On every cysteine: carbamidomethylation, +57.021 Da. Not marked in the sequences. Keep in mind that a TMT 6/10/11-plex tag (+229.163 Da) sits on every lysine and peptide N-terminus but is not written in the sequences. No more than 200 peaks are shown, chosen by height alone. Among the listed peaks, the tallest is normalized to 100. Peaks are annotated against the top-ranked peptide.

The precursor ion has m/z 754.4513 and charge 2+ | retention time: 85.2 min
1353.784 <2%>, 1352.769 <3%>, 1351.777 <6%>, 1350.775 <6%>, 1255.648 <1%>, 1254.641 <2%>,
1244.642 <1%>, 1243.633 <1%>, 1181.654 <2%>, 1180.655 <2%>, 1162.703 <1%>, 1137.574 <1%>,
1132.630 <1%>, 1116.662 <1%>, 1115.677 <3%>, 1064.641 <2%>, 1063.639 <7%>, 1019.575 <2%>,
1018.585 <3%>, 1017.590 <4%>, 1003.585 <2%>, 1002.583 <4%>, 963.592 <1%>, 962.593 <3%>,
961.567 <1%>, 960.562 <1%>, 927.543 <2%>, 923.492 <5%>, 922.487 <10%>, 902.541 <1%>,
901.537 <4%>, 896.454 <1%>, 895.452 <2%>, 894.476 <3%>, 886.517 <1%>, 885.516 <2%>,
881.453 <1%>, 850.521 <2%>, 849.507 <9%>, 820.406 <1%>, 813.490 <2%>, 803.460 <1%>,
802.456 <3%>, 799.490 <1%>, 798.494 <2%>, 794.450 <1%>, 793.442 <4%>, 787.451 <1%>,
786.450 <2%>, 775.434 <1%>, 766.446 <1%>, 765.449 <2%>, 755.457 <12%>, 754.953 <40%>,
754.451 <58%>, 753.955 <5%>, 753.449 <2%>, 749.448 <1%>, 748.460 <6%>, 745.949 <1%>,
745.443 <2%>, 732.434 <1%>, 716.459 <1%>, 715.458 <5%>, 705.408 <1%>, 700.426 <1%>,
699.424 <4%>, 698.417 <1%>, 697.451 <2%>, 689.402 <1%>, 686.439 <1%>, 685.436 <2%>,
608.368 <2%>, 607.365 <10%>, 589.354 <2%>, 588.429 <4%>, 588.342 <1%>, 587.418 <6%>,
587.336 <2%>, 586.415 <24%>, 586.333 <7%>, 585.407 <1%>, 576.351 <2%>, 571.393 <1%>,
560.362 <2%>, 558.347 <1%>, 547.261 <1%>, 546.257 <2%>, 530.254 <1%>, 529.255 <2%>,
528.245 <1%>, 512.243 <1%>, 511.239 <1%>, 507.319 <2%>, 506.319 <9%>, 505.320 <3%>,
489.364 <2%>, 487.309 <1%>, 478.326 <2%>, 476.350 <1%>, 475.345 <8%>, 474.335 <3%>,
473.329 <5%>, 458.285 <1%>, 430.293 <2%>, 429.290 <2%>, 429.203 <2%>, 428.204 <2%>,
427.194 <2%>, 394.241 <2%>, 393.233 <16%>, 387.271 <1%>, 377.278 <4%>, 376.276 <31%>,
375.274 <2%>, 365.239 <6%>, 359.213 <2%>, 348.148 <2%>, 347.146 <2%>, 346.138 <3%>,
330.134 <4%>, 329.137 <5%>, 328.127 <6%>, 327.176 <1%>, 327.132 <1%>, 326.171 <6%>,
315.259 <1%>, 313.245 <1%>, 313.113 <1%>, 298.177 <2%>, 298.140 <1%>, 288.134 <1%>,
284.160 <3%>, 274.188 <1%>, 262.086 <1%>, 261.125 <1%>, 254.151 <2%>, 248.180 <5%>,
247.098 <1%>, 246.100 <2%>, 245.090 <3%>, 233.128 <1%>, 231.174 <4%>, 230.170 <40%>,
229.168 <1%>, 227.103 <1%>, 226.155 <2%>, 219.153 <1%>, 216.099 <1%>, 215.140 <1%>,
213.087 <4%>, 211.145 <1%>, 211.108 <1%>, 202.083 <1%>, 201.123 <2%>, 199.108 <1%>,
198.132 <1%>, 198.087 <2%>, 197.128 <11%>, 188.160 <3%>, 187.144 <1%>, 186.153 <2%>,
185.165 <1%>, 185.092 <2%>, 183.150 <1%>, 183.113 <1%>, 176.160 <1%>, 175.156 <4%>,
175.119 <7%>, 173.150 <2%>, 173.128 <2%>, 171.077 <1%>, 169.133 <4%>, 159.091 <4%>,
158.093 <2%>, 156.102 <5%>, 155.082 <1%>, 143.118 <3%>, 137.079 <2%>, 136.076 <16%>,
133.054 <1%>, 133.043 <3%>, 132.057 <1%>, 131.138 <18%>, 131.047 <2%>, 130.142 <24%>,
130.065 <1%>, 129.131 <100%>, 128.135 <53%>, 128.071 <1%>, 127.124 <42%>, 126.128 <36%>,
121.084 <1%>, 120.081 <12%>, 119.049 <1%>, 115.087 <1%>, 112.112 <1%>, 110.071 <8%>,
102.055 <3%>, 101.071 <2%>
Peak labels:
y1 +K 376.276
y2 +L 489.364
y3 +P 586.415
y4 +E 715.458
y5 +W 901.537
y6 +T 1002.583
y7 +L 1115.677
y7²⁺ 558.347
b1 +Y 393.233
b2 +L 506.319
b3 +T 607.365
b4 +W 793.442
b5 +E 922.487
b7 +PL 1132.630
y4-H2O 697.451
y4-NH3 698.417
b3-H2O 589.354
b4-H2O 775.434
a1 365.239
a2 478.326
a4 765.449
parent-H2O²⁺ 745.443
parent²⁺ 754.451
imm(E) 102.055
imm(Y) 136.076
imm(W) 159.091
tag ion 230.170
reporter 126.128
reporter 127.124
reporter 128.135
reporter 129.131
reporter 130.142
reporter 131.138
imm(Y) M+1 137.079
tag ion M+1 231.174
y1 M+1 377.278
b1 M+1 394.241
b2 M+1 507.319
y3 M+1 587.418
b3 M+1 608.368
y4 M+1 716.459
parent-H2O²⁺ M+1 745.949
parent²⁺ M+1 754.953
parent²⁺ M+2 755.457
a4 M+1 766.446
b4 M+1 794.450
y5 M+1 902.541
b5 M+1 923.492
y6 M+1 1003.585
Rank 1: YLTWEPLK [confident]
Modified residues: only the fixed ones
Elemental formula: C68[13C]8H116N12[15N]2O17
Monoisotopic mass: 1506.8852 Da
Intensity explained: 64%
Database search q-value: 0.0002
Measured neutral mass: 1506.888 Da
Stretches of unproven order: none

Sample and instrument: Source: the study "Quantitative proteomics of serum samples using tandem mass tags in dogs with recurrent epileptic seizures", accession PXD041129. Organism: Canis lupus. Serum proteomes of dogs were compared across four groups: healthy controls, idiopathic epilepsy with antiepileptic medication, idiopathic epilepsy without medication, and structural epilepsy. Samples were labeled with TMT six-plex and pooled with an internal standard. The sample: material: serum. Cleaved with trypsin. Mass spectrometer: Q Exactive.